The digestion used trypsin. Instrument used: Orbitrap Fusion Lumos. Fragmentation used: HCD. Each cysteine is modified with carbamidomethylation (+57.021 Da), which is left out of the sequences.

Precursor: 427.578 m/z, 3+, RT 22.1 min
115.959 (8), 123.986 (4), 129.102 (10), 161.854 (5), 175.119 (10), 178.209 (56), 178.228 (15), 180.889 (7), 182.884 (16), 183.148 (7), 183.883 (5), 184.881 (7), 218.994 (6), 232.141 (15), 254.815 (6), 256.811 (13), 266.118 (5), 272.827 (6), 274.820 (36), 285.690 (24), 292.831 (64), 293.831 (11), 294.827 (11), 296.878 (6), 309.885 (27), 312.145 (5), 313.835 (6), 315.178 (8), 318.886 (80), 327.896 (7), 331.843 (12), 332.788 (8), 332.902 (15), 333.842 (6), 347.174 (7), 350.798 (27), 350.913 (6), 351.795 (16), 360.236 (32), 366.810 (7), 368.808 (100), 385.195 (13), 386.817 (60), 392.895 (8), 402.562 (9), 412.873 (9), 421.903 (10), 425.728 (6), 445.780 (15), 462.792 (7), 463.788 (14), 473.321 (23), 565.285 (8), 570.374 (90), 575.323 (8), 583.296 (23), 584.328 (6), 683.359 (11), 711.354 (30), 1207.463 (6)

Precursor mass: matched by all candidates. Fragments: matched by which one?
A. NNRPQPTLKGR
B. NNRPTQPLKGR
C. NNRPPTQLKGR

Option: B; peptide: NNRPTQPLKGR.

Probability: 0.99
Peaks accounted for: 175.12 y1, 232.14 y2, 285.69 y5²⁺, 347.17 b6-H2O²⁺, 360.24 y3, 385.20 b3, 421.90 prec-NH3³⁺, 473.32 y4, 565.29 b5-H2O, 570.37 y5, 575.32 y10-NH3²⁺, 583.30 b5, 683.36 a6, 711.35 b6